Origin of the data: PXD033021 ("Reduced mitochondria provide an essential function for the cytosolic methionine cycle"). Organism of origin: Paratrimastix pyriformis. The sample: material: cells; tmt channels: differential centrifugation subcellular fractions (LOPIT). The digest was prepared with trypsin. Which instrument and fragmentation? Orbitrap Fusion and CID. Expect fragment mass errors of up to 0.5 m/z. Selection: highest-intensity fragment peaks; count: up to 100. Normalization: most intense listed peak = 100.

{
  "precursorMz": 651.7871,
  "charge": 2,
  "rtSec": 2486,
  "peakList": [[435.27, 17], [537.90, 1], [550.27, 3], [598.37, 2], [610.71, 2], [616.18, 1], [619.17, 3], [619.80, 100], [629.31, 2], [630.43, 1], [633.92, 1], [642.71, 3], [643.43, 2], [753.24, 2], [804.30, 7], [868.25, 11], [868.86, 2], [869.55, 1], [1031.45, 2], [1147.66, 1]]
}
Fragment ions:
- 435.27: y3 +YPR
- 550.27: y4 +D
- 868.25: b5
- 1031.45: b6 +Y
- 642.71: precursor-18^2
Putative peptide: (tmt)-SM(ox)C(cam)EDYPR
Assignment confidence: 90%
PTMs: a TMT 6/10/11-plex tag on the N-terminus, oxidation on M2 and carbamidomethylation on C3
Formula: C50[13C]4H84N13[15N]O19S2
Share of listed intensity explained: 22%
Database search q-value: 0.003
Species: Paratrimastix pyriformis
Observed mass: 1301.560 Da
Residues whose order the peaks leave open: S1-E4, P7-R8